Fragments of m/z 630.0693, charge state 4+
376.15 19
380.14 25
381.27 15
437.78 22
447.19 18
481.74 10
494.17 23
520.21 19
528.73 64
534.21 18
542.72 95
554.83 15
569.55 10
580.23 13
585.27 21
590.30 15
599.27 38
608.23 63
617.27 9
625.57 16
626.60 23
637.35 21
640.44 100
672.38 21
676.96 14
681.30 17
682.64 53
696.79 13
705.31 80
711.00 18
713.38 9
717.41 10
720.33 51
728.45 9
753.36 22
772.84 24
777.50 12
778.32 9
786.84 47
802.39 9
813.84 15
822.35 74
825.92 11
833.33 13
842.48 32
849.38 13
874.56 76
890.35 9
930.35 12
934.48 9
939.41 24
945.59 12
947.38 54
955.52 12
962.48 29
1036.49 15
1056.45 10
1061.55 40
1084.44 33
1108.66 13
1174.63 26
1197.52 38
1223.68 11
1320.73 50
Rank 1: C[Pyro-carbamidomethyl]VHNNPQGGHLPDYAPHPAIVLK
Conf.: 0.70
Not ruled out: something unlisted (confidence 0.30)
Measured neutral mass: 2516.248 Da
Peak labels: 376.15 = PDY internal, 380.14 = b3, 437.78 = y8++, 447.19 = PDYA internal, 534.21 = b10-NH3++, 542.72 = b10++, 554.83 = y10++, 569.55 = y21++++, 580.23 = a5, 599.27 = b11++, 608.23 = b5, 625.57 = precursor-H2O++++, 626.60 = b17+++, 637.35 = y18+++, 640.44 = y6, 681.30 = PDYAPH internal, 682.64 = b19+++, 696.79 = b13-NH3++, 705.31 = b13++, 713.38 = y20+++, 717.41 = y13++, 720.33 = b20+++, 753.36 = b21+++, 777.50 = y7, 778.32 = b14-NH3++, 786.84 = b14++, 813.84 = b15-NH3++, 822.35 = b15++, 833.33 = b7, 874.56 = y8, 890.35 = b8, 930.35 = b9-NH3, 939.41 = b17++, 945.59 = y9, 947.38 = b9, 955.52 = y18++, 1056.45 = a10, 1084.44 = b10, 1108.66 = y10, 1197.52 = b11, 1223.68 = y11, 1320.73 = y12

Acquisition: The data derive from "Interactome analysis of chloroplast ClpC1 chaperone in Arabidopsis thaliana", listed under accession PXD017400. Sample species: Arabidopsis thaliana. Sample conditions: material: rosette leaf, StrepTactin affinity eluate. Proteolysis was carried out with trypsin. Acquisition instrument: Q Exactive.